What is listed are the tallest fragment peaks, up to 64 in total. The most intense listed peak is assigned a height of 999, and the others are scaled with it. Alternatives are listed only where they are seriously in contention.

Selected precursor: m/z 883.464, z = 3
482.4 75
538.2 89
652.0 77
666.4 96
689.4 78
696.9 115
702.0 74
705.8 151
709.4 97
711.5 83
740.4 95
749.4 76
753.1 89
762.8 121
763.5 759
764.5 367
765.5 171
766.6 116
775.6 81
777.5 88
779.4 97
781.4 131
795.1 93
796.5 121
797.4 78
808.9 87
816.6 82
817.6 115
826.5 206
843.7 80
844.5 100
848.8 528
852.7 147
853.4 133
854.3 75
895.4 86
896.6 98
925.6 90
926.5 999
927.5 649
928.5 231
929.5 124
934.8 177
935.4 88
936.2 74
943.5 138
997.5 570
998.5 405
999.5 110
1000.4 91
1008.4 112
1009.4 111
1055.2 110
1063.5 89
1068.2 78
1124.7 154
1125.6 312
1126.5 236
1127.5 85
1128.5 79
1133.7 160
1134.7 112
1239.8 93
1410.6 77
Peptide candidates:
1. K[+8.0142]EEENASVIDSAELQAYPALVVEK[+8.0142] (0.99)
Modifications: a heavy SILAC label on K1 and a heavy SILAC label on K24
Monoisotopic mass: 2647.3563 Da
Share of listed intensity explained: 57%
Bonds covered: 12 of 23
Source protein: DNA-dependent protein kinase catalytic subunit (PRKDC, P78527)
Protein's organism: Homo sapiens
Stretches of unproven order: K1-A6, D10-E13, A19-L20, V22-K24
Assignments: y4 at 482.4, y6 at 666.4, b13-H2O^2+ at 696.9, b13^2+ at 705.8, b6 at 709.4, y7 at 763.5, y7 isotope at 764.5, b7 at 796.5, b7 isotope at 797.4, b15-H2O^2+ at 817.6, b15^2+ at 826.5, b8 at 895.4, y8 at 926.5, y8 isotope at 927.5, b17^2+ at 943.5, y9 at 997.5, y9 isotope at 998.5, b9 at 1008.4, b21-H2O^2+ at 1124.7, y10 at 1125.6, y10 isotope at 1126.5, b21^2+ at 1133.7, b13 at 1410.6

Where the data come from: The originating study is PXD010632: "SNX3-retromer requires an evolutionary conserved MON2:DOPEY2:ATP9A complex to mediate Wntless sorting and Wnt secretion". Sample source (organism): Homo sapiens. The sample: strain: RPE-1; material: cell lysate; extract: GFP nanotrap immunoprecipitation; silac channels: GFP (light), GFP-SNX3 (medium), GFP-SNX12 (heavy). Digestion of the proteins employed trypsin. Mass spectrometer: LTQ Orbitrap Velos. Fragmentation method: CID. Expect fragment mass errors of up to 0.5 m/z.